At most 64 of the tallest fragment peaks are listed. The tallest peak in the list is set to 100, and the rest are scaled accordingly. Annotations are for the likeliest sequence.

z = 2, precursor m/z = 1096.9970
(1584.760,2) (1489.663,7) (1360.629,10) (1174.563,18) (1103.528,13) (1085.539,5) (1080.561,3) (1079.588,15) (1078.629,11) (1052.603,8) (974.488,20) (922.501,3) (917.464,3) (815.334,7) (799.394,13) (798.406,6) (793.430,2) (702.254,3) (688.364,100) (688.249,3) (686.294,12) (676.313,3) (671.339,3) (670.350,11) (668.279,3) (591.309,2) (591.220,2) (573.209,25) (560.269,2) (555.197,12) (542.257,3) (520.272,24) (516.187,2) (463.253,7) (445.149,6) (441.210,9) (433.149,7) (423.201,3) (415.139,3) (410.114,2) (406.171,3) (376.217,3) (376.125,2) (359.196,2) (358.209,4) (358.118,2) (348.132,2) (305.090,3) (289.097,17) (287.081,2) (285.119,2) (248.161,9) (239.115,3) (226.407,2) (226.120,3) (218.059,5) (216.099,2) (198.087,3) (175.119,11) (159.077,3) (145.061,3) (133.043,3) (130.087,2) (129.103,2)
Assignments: 248.16 (y2+ +TK), 376.22 (y3+ +Q), 463.25 (y4+ +S), 520.27 (y5+ +G), 591.31 (y6+ +A), 688.36 (y7+ +P), 917.46 (y9+ +TQ), 974.49 (y10+ +G), 1103.53 (y11+ +E), 1174.56 (y12+ +A), 1360.63 (y13+ +W), 1489.66 (y14+ +E), 159.08 (b2+ +GT), 216.10 (b3+ +G), 591.22 (b7+), 129.10 (y1-H2O+), 130.09 (y1-NH3+), 358.21 (y3-H2O+), 359.20 (y3-NH3+), 670.35 (y7-H2O+), 671.34 (y7-NH3+), 798.41 (y8-H2O+), 799.39 (y8-NH3+), 1085.54 (y11-H2O+), 1584.76 (y15-H2O+), 198.09 (b3-H2O+), 285.12 (b4-H2O+), 445.15 (b5-H2O+), 573.21 (b7-H2O+), 686.29 (b8-H2O+), 815.33 (b9-H2O+), 145.06 (int GS), 218.06 (int C[+57.0215]G), 226.12 (int QP), 287.08 (int GSC[+57.0215]-H2O), 289.10 (int C[+57.0215]GA), 305.09 (int GSC[+57.0215]), 376.13 (int SC[+57.0215]GA), 441.21 (int PAGSQ), 542.26 (int PAGSQT), 133.04 (Imm-C(cam))
Shortlist:
* GTGSC[+57.0215]GAIEWAEGTQPAGSQTK, 0.99
Precursor error: -0.4 ppm
Share of listed intensity explained: 78%
Backbone bonds with an ion: 15 of 21
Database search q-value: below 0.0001
Order not fixed by the main ion series: G1-T2, S4-A7, T14-Q15, T21-K22

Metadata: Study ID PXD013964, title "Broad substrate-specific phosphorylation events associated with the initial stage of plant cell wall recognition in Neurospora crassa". The analysed material came from Neurospora crassa. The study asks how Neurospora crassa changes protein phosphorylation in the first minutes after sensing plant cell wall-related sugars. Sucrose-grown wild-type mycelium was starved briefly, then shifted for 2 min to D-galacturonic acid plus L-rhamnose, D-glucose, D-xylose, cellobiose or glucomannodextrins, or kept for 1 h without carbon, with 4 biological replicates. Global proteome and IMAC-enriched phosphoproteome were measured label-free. Recorded for this sample: strain: FGSC 2489; genotype: wild type; medium: Vogel's salts, pre-grown on 2% sucrose; treatment: D-galacturonic acid + L-rhamnose; dose: 1 mM each; time: 2 minute. Protein digestion was performed with trypsin. Run on Q Exactive.